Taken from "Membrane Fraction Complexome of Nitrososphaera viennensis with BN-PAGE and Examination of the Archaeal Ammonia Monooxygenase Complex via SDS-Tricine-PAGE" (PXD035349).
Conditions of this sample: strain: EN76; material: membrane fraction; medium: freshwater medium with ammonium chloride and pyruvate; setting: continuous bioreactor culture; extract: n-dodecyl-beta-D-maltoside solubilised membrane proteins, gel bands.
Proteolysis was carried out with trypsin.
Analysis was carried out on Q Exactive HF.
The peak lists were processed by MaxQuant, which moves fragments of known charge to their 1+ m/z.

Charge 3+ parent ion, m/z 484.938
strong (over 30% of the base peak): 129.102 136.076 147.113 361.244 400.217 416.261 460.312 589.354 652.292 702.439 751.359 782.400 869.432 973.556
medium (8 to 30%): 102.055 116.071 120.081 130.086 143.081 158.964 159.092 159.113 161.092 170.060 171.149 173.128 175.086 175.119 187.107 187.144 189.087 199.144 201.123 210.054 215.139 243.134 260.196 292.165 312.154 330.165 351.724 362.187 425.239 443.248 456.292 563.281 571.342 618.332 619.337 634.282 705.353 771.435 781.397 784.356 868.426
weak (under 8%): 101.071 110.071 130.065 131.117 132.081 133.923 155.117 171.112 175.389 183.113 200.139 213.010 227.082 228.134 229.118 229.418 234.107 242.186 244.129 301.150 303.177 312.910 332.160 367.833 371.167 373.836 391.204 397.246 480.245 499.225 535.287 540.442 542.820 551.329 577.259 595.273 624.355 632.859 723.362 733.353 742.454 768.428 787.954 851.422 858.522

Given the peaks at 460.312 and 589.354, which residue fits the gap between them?
The gap equals 129.042 and corresponds to glutamate (E), which has a residue mass of 129.043.

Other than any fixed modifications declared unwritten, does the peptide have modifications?
Yes, namely deamidation on N5.

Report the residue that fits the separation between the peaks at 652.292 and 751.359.
The spacing of 99.067 matches valine (V), whose residue mass is 99.068.

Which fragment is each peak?
102.055 [imm E], 129.102 [y1-18], 130.086 [y1-17], 136.076 [imm Y], 147.113 [y1], 161.092 [a2], 173.128 [int VT-28], 183.113 [int VT-18], 187.144 [int TL-28], 189.087 [b2], 201.123 [int VT], 215.139 [int TL], 229.118 [int EV], 242.186 [y2-18], 243.134 [int LE], 244.129 [int KN[Deamidated]], 260.196 [y2], 292.165 [int YK], 301.150 [int KN[Deamidated]G], 312.154 [int EVT-18], 330.165 [int EVT], 351.724 [y6^2], 361.244 [y3], 400.217 [int KN[Deamidated]GV], 443.248 [int LEVT], 460.312 [y4], 480.245 [b4], 542.820 [y10-17^2], 551.329 [y10^2], 571.342 [y5-18], 577.259 [b5-18], 589.354 [y5], 595.273 [b5], 632.859 [y11^2], 634.282 [b6-18], 652.292 [b6], 702.439 [y6], 723.362 [a7], 733.353 [b7-18], 751.359 [b7], 858.522 [y8], 973.556 [y9]

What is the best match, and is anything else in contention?
STYKN[Deamidated]GVLEVTLK (very high)

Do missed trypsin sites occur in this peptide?
1 found, after K4.

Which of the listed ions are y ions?
y1, y2, y3, y4, y5, y6, y8, y9, y10 and y11.

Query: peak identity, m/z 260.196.
The peak at m/z 260.196 comes from y2, that is, the last 2 residues (LK), charge 1+.

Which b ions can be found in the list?
b2, b4, b5, b6 and b7.